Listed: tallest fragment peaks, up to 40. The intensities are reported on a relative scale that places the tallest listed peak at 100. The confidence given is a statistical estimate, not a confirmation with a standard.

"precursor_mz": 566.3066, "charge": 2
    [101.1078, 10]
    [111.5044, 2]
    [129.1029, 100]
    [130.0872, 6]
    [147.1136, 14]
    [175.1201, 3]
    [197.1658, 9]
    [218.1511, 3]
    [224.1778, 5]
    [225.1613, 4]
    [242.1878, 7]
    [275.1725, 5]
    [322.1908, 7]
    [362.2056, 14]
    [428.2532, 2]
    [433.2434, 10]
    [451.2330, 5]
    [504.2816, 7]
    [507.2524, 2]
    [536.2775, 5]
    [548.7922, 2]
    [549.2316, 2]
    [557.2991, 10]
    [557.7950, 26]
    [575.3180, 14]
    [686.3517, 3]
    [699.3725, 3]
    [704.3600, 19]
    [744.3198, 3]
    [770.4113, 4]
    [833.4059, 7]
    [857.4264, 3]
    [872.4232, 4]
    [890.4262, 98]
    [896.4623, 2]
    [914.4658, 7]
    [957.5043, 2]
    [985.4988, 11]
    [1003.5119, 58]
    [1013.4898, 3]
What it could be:
1. KLGEEAAASGAK (confidence 99%)
PTMs: none
Elemental formula: C47H82N14O18
Theoretical neutral mass: 1130.5932 Da
Precursor mass error: +4.9 ppm
Explained intensity: 90%
Observed mass: 1130.599 Da
Fragment annotation: 129.1029: y1-H2O+ | 890.4262: y10+ | 1003.5119: y11+ | 557.7950: prec-NH3++ | 704.3600: y8+ | 362.2056: y4+ | 147.1136: y1+ | 575.3180: y7+ | 985.4988: b11+ | 557.2991: b5+ | 101.1078: a1+ | 433.2434: y5+ | 504.2816: y6+ | 242.1878: b2+ | 914.4658: b10+ | 833.4059: y9+ | 130.0872: y1-NH3+ | 275.1725: y3+ | 224.1778: b2-H2O+ | 770.4113: b8+ | 225.1613: b2-NH3+ | 872.4232: y10-H2O+ | 218.1511: y2+ | 699.3725: b7+ | 686.3517: y8-H2O+ | 428.2532: b4+ | 957.5043: a11+

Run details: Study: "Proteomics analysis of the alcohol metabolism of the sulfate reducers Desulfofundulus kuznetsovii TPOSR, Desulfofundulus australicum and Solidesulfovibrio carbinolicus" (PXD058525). Sample conditions: material: cells; genotype: wild type; treatment: electron donor: methanol; dose: 20 mM; medium: sulfate basal medium with cobalt and vitamin B12; time: mid-exponential phase. Proteolytic enzyme: trypsin. The instrument was Orbitrap Exploris 480, and the fragmentation method was HCD.